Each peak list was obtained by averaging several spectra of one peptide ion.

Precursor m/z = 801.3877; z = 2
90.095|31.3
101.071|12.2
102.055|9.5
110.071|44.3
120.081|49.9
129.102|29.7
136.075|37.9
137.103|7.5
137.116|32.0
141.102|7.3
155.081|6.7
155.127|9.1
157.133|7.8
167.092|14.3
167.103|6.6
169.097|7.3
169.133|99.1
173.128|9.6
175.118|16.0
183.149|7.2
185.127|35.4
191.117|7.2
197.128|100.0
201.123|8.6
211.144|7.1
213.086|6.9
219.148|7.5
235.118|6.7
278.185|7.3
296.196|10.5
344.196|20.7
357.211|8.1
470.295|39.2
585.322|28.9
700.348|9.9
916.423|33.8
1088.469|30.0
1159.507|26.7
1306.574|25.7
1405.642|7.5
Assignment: VPVFAGDSEDDITAR(+10) - very high, 99%
Mods: a heavy SILAC label on R15
Calculated mass: 1600.7608 Da
Share of listed intensity explained: 62%
Cleavages seen: 10 of 14
Source protein: Phosphoribosylglycinamide formyltransferase (purN, P08179)
Residues: 154-168
Organism: Escherichia coli
Residues the ladder does not order: V1-P2, G6-D7, S8-E9, T13-A14
Peak assignments: imm(E) = 102.055, imm(F) = 120.081, a2 = 169.133, y1 = 185.127, b2 = 197.128, b3-H2O = 278.185, b3 = 296.196, int PVF = 344.196, y3 = 357.211, y4 = 470.295, y5 = 585.322, y6 = 700.348, y8 = 916.423, y10 = 1088.469, y11 = 1159.507, y12 = 1306.574, y13 = 1405.642

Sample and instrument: Species: Escherichia coli. Ions fragmented via HCD.